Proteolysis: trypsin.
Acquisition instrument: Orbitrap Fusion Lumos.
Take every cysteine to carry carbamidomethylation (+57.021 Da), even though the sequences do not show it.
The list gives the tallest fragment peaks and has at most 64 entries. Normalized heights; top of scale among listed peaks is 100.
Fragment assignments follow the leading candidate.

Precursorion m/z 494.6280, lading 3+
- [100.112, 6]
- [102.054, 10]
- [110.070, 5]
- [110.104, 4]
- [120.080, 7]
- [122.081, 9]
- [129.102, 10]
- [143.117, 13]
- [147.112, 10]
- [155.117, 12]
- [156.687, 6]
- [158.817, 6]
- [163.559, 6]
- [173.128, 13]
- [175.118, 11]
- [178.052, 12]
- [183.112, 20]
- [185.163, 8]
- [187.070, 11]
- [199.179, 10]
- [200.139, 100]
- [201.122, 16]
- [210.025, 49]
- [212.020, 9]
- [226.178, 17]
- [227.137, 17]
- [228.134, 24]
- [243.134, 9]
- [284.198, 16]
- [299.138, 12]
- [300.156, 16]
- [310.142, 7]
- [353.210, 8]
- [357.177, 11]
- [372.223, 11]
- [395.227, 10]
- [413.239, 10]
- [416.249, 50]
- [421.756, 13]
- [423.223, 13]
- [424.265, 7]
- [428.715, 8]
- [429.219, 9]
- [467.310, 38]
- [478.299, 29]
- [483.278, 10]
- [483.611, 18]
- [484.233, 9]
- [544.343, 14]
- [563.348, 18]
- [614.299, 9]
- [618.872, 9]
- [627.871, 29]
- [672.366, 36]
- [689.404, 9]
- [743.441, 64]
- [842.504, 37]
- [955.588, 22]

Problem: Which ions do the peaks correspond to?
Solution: 147.112 [y1 +K], 416.249 [y4 +PAT], 544.343 [y5 +K], 743.441 [y7 +AQ], 372.223 [y7^2], 842.504 [y8 +V], 421.756 [y8^2], 955.588 [y9 +I], 478.299 [y9^2], 563.348 [y11^2 +GI], 627.871 [y12^2 +E], 228.134 [b2 +NL], 357.177 [b3 +E], 129.102 [y1-18], 413.239 [y8-17^2], 618.872 [y12-18^2], 200.139 [a2], 187.070 [int(EG)], 243.134 [int(LE)], 284.198 [int(GII)], 300.156 [int(LEG)], 102.054 [immonium E]

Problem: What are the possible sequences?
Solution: NLEGIIVAQKPATK [firm]

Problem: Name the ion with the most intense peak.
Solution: m/z: 200.139 | Ion: a2 | Description: the first 2 residues (NL), charge 1+, minus CO

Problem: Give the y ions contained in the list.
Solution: y1, y4, y5, y7, y8, y9, y11 and y12.